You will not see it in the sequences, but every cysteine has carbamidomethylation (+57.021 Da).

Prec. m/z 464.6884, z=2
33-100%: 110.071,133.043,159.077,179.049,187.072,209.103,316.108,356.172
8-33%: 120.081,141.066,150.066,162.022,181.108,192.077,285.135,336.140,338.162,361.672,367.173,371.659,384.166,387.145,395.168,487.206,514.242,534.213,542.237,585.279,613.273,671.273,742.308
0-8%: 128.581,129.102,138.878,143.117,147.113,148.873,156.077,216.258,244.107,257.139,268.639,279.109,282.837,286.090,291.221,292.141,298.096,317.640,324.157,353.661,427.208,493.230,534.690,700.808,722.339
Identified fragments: y1 +C (179.049); y2 +H (316.108); y3 +A (387.145); y4 +F (534.213); y5 +H (671.273); y5^2 (336.140); y6 +A (742.308); y6^2 (371.659); b2 +GE (187.072); b4 +AH (395.168); b5 +F (542.237); b6 +A (613.273); y2-18 (298.096); a2 (159.077); a4 (367.173); a5 (514.242); a6 (585.279); int(AH-28) (181.108); int(AH) (209.103); int(HF-28) (257.139); int(HF) (285.135); int(AHF) (356.172); int(AHFA) (427.208); int(HFAH) (493.230); imm. H (110.071); imm. F (120.081); imm. C(cam) (133.043)
Candidates: {"GEAHFAHC": "99%"}
Calculated monoisotopic mass: 927.3657 Da
Precursor mass error: -3.8 ppm
Cleavages seen: 6 of 7
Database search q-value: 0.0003
Termini: one end was not made by the enzyme
Order taken from the database: G1-E2

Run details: Enzyme used for proteolysis: trypsin. Analysis was carried out on Q Exactive.